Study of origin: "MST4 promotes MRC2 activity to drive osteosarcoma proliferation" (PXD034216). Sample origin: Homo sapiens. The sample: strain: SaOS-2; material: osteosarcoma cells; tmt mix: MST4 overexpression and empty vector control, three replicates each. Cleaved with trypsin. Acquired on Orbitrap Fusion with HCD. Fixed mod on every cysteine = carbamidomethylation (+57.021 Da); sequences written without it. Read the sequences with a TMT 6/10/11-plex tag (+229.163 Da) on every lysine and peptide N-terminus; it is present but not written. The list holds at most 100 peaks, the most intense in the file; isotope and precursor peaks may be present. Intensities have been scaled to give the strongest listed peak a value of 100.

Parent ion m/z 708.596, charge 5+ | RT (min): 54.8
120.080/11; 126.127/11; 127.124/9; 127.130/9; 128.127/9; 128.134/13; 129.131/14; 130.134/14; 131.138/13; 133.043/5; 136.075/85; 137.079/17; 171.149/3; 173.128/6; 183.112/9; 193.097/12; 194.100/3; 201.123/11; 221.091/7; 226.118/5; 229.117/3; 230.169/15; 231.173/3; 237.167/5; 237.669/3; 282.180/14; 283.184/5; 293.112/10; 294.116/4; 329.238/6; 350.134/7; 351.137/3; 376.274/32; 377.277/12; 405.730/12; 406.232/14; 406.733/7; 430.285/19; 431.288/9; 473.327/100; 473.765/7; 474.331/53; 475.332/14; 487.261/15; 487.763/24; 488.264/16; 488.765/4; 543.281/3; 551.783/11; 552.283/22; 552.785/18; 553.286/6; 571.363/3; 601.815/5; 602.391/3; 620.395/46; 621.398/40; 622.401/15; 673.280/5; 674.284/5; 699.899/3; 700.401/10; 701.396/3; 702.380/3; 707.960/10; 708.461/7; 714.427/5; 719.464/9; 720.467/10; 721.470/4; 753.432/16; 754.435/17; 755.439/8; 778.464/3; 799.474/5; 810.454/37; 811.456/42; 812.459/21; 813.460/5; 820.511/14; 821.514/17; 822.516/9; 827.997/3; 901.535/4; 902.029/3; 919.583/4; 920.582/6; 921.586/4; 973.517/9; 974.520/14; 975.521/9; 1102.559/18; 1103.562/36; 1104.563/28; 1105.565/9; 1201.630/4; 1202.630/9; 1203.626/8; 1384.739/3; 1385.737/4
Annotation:
376.274 → y1
230.169 → cleaved tag
130.134 → reporter ion
129.131 → reporter ion
128.134 → reporter ion
131.138 → reporter ion
377.277 → y1 iso1
126.127 → reporter ion
120.080 → F immonium
700.401 → b4
127.124 → reporter ion
127.130 → reporter ion
128.127 → reporter ion
329.238 → b1
799.474 → b5
714.427 → y8++
133.043 → C(cam) immonium
901.535 → y11++
778.464 → y9++
602.391 → y6++
902.029 → y11++ iso1
827.997 → y10++
231.173 → cleaved tag iso1
571.363 → b3
Call: VLEEVCASPQGPGALFVQSHLEDLKK
Assignment confidence: 90%
Alternatives: none
Elemental formula: C150[13C]12H263N36[15N]3O46S
Species: Homo sapiens
Neutral mass: 3537.944 Da
Residues the ladder does not order: L2-E3, C6-L15, S19-H20, L21-K25